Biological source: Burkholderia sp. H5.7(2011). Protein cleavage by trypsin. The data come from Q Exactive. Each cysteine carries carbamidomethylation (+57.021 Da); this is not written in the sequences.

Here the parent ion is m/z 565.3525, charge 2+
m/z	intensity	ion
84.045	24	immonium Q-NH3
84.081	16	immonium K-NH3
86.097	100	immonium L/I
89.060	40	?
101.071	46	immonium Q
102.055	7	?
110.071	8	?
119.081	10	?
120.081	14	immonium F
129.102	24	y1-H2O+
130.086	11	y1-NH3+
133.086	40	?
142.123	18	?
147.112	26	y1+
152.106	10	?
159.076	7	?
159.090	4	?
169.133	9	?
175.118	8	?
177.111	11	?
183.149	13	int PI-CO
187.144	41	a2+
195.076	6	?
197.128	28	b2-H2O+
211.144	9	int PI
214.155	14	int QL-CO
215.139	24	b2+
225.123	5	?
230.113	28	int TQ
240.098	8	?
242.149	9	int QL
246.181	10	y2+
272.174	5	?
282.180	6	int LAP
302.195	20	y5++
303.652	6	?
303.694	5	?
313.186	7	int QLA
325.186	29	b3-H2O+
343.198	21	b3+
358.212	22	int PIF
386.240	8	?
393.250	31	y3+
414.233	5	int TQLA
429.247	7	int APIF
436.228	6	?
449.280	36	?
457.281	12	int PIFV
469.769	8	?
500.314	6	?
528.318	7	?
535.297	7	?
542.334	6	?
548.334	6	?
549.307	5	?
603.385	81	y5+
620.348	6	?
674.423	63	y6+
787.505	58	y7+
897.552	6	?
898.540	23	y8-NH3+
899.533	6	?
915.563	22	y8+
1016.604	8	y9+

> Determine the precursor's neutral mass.
The value is 1128.690 Da, the product of (m/z − 1.00728) and 2.

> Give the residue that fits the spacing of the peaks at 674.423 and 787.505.
The separation is 113.082, consistent with leucine or isoleucine (L/I) at residue mass 113.084.

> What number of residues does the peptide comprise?
10 residues in total.

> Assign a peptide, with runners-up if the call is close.
- LTQLAPIFVK - firm

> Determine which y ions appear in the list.
y1, y2, y3, y5, y6, y7, y8 and y9.

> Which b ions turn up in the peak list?
b2 and b3.

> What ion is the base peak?
Peak at m/z 86.097, assigned immonium L/I: the immonium ion of leucine or isoleucine.